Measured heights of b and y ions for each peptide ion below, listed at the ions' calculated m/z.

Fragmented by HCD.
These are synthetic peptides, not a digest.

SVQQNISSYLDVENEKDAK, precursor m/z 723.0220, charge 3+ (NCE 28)
```text
(749.357 100) y13²⁺
(862.921 47) y15²⁺
(926.950 43) y16²⁺
(990.979 41) y17²⁺
(187.108 38) b2
(218.150 29) y2
(805.899 26) y14²⁺
(1047.495 24) y9
(315.166 21) b3
(705.841 19) y12²⁺
(932.468 18) y8
(833.400 18) y7
(917.945 15) b16²⁺
(1160.579 12) y10
(704.357 11) y6
(1497.707 10) y13
(662.325 8) y11²⁺
(580.793 7) y10²⁺
(466.738 7) y8²⁺
(1410.675 7) y12
(670.352 6) b6
(147.113 6) y1
(461.272 6) y4
(557.268 6) b5
(333.177 6) y3
(443.225 5) b4
(1323.643 5) y11
(524.251 4) y9²⁺
(590.314 2) y5
(417.204 1) y7²⁺
(352.682 1) y6²⁺
(1610.791 1) y14
```

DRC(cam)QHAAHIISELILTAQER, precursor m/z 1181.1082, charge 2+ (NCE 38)
```text
(175.119 100) y1
(1123.595 77) y19²⁺
(709.833 54) b12²⁺
(766.375 53) b13²⁺
(601.796 27) b10²⁺
(1272.716 25) y11
(822.917 21) b14²⁺
(717.389 20) y6
(432.166 20) b3
(503.257 19) y4
(943.557 19) y8
(768.321 17) b6
(1089.501 16) b9
(1385.800 16) y12
(839.358 15) b7
(604.305 15) y5
(272.135 15) b2
(645.312 14) b11²⁺
(976.417 14) b8
(879.459 12) b15²⁺
(1522.859 12) y13
(560.225 12) b4
(1045.544 11) y18²⁺
```

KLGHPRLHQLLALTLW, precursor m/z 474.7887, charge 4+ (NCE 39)
```text
(205.097 100) y1
(590.857 94) b10²⁺
(534.315 82) b9²⁺
(682.917 72) b12²⁺
(647.399 56) b11²⁺
(470.285 29) b8²⁺
(356.546 17) b9³⁺
(394.240 16) b10³⁺
(436.267 16) b4
(318.181 15) y2
(939.564 9) b8
(739.459 7) b13²⁺
(431.935 6) b11³⁺
(242.186 4) b2
(299.208 4) b3
(1067.622 3) b9
(789.983 3) b14²⁺
```

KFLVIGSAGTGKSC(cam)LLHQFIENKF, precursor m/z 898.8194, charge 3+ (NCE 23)
```text
(1047.526 100) y19²⁺
(601.407 95) b5
(488.323 84) b4
(1104.068 70) y20²⁺
(389.255 49) b3
(276.171 43) b2
(885.490 38) b17²⁺
(408.224 37) y3
(294.181 36) y2
(1153.602 33) y21²⁺
(1210.144 32) y22²⁺
(1144.117 31) b21²⁺
(1019.015 27) y18²⁺
(939.980 26) y16²⁺
(537.267 26) y4
(166.086 22) y1
(1079.596 21) b20²⁺
(1201.138 21) b22²⁺
(1062.537 20) y8
(1283.678 16) y23²⁺
(658.429 15) b6
(745.461 15) b7
(832.435 15) y13²⁺
(650.351 9) y5
```

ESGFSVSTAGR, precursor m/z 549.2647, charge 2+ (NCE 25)
```text
(491.257 100) y5
(677.358 80) y7
(590.326 39) y6
(881.448 21) y9
(404.225 16) y4
(303.178 8) y3
(824.426 7) y8
(217.082 7) b2
(232.140 7) y2
(274.103 6) b3
(421.172 5) b4
(412.717 3) y8²⁺
(508.204 2) b5
(484.743 2) y10²⁺
(607.272 2) b6
(968.480 2) y10
(441.227 1) y9²⁺
(175.119 1) y1
(339.182 1) y7²⁺
(694.304 1) b7
(295.666 1) y6²⁺
```

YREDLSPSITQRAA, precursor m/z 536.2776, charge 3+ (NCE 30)
```text
(546.299 100) y5
(764.357 91) b6
(422.238 72) y8²⁺
(659.383 41) y6
(843.468 34) y8
(677.325 34) b5
(746.416 34) y7
(445.252 29) y4
(564.241 24) b4
(948.442 18) b8
(431.209 10) b7²⁺
(382.682 9) b6²⁺
(317.193 8) y3
(273.653 7) y5²⁺
(161.092 6) y2
(1061.526 4) b9
(474.725 3) b8²⁺
(282.624 3) b4²⁺
(581.791 3) b10²⁺
(723.870 2) b12²⁺
(320.172 2) b2
```

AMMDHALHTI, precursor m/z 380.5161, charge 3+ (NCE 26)
```text
(132.102 100) y1
(469.232 79) y8²⁺
(534.752 41) y9²⁺
(554.330 33) y5
(346.198 30) y6²⁺
(233.150 28) y2
(691.389 16) y6
(242.150 15) y4²⁺
(203.085 13) b2
```

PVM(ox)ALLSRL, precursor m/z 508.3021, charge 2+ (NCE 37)
```text
(672.440 100) y6
(197.128 57) b2
(488.319 52) y4
(819.476 49) y7
(601.403 43) y5
(344.164 30) b3
(375.235 26) y3
(918.544 14) y8
(415.201 12) b4
(288.203 6) y2
(132.102 4) y1
(528.285 3) b5
(410.241 3) y7²⁺
(442.755 1) b8²⁺
(459.776 1) y8²⁺
```

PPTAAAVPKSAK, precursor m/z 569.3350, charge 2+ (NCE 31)
```text
(520.809 100) y11²⁺
(608.340 71) b7
(530.330 63) y5
(147.113 60) y1
(943.557 47) y10
(305.182 41) y3
(842.509 39) y9
(1040.610 31) y11
(771.472 29) y8
(496.282 26) b11²⁺
(509.272 25) b6
(218.150 14) y2
(700.435 14) y7
(195.113 13) b2
(438.235 11) b5
(629.398 10) y6
(367.198 7) b4
```

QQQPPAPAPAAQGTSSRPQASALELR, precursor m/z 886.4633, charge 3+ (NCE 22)
```text
(1137.104 100) y23²⁺
(1004.532 68) y20²⁺
(385.183 33) b3
(1088.577 21) y22²⁺
(920.487 16) y18²⁺
(257.124 15) b2
(1201.133 10) y24²⁺
(650.326 3) b6
(836.442 2) y16²⁺
(736.894 2) y14²⁺
(288.203 2) y2
(956.006 2) y19²⁺
(800.924 2) y15²⁺
(482.236 2) b4
(818.416 1) b8
(1040.051 1) y21²⁺
(614.344 1) y11²⁺
```

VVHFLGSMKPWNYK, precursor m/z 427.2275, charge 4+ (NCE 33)
```text
(707.351 100) y5
(336.203 49) b3
(147.113 37) y1
(503.255 32) y12³⁺
(555.774 30) y9²⁺
(354.179 20) y5²⁺
(424.219 19) y3
(612.316 17) y10²⁺
(310.176 15) y2
(610.298 14) y4
(685.850 14) y11²⁺
(835.446 12) y6
(483.271 12) b4
(418.227 10) y6²⁺
(536.278 9) y13³⁺
(1110.540 8) y9
(527.263 8) y8²⁺
(653.377 8) b6
(754.379 7) y12²⁺
(966.487 5) y7
(199.144 4) b2
(740.409 3) b7
```

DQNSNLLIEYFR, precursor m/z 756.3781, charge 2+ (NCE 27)
```text
(840.461 100) y6
(614.293 82) y4
(727.377 67) y5
(1268.663 54) y10
(244.093 52) b2
(1067.588 40) y8
(1154.620 34) y9
(485.251 32) y3
(953.545 31) y7
(672.295 26) b6
(175.119 26) y1
(322.187 20) y2
(358.136 16) b3
(445.168 12) b4
```

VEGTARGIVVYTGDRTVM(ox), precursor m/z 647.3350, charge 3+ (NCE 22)
```text
(694.319 100) y6
(166.053 96) y1
(795.367 93) y7
(883.500 80) b9
(229.118 66) b2
(982.568 63) b10
(958.430 56) y8
(442.253 51) b9²⁺
(784.431 30) b8
(491.788 30) b10²⁺
(398.187 24) y7²⁺
(392.719 23) b8²⁺
(265.122 23) y2
(479.719 18) y8²⁺
(637.297 18) y5
(887.976 16) b17²⁺
(573.319 15) b11²⁺
(623.843 12) b12²⁺
(1057.498 11) y9
(856.443 10) y16²⁺
(1145.631 10) b11
(529.253 7) y9²⁺
(522.270 6) y4
(614.326 6) b6
(671.347 5) b7
(286.140 5) b3
```

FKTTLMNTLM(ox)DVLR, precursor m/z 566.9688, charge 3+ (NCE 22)
```text
(649.334 100) y5
(502.298 25) y4
(762.418 23) y6
(469.244 18) b8²⁺
(489.258 16) y8²⁺
(381.713 13) y6²⁺
(722.391 13) b6
(591.350 13) b5
(937.481 12) b8
(432.236 12) y7²⁺
(554.778 12) y9²⁺
(863.466 10) y7
(325.171 10) y5²⁺
(276.171 9) b2
(977.508 8) y8
(836.433 8) b7
(525.786 8) b9²⁺
(288.203 7) y2
(418.720 6) b7²⁺
(175.119 5) y1
(387.271 5) y3
(599.304 4) b10²⁺
(712.368 4) y12²⁺
(656.817 3) b11²⁺
(1050.565 3) b9
(611.320 3) y10²⁺
(478.266 2) b4
(776.415 2) y13²⁺
(361.699 2) b6²⁺
(377.218 2) b3
(706.352 2) b12²⁺
(661.844 1) y11²⁺
(1108.549 1) y9
(762.894 1) b13²⁺
(296.179 1) b5²⁺
(1221.633 1) y10
```